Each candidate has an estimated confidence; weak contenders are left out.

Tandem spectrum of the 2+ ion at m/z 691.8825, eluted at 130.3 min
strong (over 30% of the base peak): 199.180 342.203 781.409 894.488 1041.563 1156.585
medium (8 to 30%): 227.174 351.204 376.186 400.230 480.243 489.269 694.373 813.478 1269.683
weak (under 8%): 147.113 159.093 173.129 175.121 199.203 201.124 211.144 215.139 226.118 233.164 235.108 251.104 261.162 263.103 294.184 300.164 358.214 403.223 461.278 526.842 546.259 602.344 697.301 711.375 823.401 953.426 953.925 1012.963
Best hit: IIDFLSTLEGFK [confident]
Modified residues: none
Formula: C66H103N13O19
Precursor error: +0.8 ppm
Explained intensity: 80%
Bond coverage: 10 of 11
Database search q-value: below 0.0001
Observed mass: 1381.750 Da
Residues the ladder does not order: T7-L8
Ion assignments:
147.113  y1
173.129  LS-28 internal
199.180  a2
201.124  LS internal
215.139  TL internal
227.174  b2
235.108  DF-28 internal
263.103  DF internal
294.184  y2
342.203  b3
351.204  y3
376.186  IDF internal
461.278  a4
480.243  y4
489.269  b4
602.344  b5
694.373  y6
781.409  y7
894.488  y8
1041.563  y9
1156.585  y10
1269.683  y11

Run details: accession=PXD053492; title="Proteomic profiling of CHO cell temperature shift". Sample origin: Cricetulus griseus. Recorded for this sample: strain: CHO-K1 (monoclonal antibody producing); material: cells; medium: SFM-II; treatment: 37 °C (no shift). Enzyme: trypsin. These are HCD spectra acquired on Orbitrap Eclipse.